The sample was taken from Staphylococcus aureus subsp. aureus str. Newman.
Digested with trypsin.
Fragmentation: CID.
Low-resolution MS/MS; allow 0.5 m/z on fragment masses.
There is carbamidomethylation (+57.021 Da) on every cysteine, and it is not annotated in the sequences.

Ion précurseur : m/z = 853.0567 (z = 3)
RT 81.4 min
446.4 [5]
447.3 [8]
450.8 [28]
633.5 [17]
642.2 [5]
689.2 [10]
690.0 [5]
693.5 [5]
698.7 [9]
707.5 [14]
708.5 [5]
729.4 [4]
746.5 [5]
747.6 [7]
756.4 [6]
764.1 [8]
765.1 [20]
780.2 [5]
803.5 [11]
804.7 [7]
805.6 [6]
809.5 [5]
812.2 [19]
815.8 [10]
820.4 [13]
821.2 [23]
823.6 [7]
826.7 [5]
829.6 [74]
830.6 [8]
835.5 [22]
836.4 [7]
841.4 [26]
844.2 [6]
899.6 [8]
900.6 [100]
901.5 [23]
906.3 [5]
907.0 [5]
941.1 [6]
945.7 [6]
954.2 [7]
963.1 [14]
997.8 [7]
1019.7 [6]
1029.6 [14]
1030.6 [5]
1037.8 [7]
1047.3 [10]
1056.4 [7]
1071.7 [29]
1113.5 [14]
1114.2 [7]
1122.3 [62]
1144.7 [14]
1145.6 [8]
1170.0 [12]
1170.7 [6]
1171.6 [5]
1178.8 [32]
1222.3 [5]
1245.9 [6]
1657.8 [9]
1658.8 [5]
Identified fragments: {"y8": 900.6, "b14++": 829.6, "y19++": 1122.3, "y20++": 1178.8, "y18++": 1071.7, "y8++": 450.8, "y8 isotope": 901.5, "b13++": 765.1, "y5": 633.5, "b17++": 963.1, "b12++": 707.5, "y9": 1029.6, "y10": 1144.7, "b14-H2O++": 820.4, "y7": 803.5, "b19-H2O++": 1047.3, "b14 or y14-NH3": 1657.8, "y10 isotope": 1145.6, "y3": 447.3, "y7 isotope": 804.7, "y16-H2O++": 941.1, "y9 isotope": 1030.6, "y21++": 1222.3, "b7-NH3": 729.4}
First choice: NSITNESHWTNEDEPGLSVYEK[Label:13C(6)15N(2)]
Certainty: 99%
Mods: a heavy SILAC label on K22
Elemental formula: C103[13C]6H161N27[15N]2O42
Monoisotopic mass: 2556.1496 Da
Mass error: -0.5 ppm
From protein: Oxidoreductase family protein (NWMN_0321, A0A0H3K658)
Species: Staphylococcus aureus
Measured neutral mass: 2556.148 Da